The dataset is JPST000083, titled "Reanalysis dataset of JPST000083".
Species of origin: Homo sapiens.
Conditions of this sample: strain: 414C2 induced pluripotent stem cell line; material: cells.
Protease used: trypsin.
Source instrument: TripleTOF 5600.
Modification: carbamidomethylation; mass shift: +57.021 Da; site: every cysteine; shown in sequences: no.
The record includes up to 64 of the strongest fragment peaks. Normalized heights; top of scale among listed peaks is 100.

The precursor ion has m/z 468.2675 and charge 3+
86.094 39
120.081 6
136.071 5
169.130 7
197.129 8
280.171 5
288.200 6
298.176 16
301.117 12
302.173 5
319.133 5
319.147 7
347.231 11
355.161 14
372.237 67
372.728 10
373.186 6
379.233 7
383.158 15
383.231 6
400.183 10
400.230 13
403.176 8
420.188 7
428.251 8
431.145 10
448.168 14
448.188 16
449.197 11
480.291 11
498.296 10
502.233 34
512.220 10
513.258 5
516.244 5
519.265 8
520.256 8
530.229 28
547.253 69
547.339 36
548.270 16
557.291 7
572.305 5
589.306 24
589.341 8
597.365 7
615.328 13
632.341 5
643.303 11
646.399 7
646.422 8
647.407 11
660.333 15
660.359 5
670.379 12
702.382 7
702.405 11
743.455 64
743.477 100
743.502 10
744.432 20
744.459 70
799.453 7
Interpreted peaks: {"347.23": "y3 +TVK", "547.34": "y5 +TV", "646.42": "y6 +V", "743.48": "y7 +P", "372.24": "y7^2", "319.15": "b3 +FGN", "448.19": "b4 +E", "547.25": "b5 +V", "660.33": "b6 +I", "530.23": "b5-NH3", "643.30": "b6-NH3", "420.19": "a4", "632.34": "a6", "298.18": "int. PVT", "301.12": "int. GNE", "302.17": "int. TVT", "400.18": "int. GNEV", "498.30": "int. PVTVT", "597.37": "int. PVTVTV", "86.09": "immonium L/I", "120.08": "immonium F"}
Plausible peptides: {"FGNEVIPVTVTVK": "secure, 99%"}
PTMs: none | Bonds covered: 7 of 12 | Protein match: Acetyl-CoA acetyltransferase, mitochondrial (ACAT1, P24752) | Species: Homo sapiens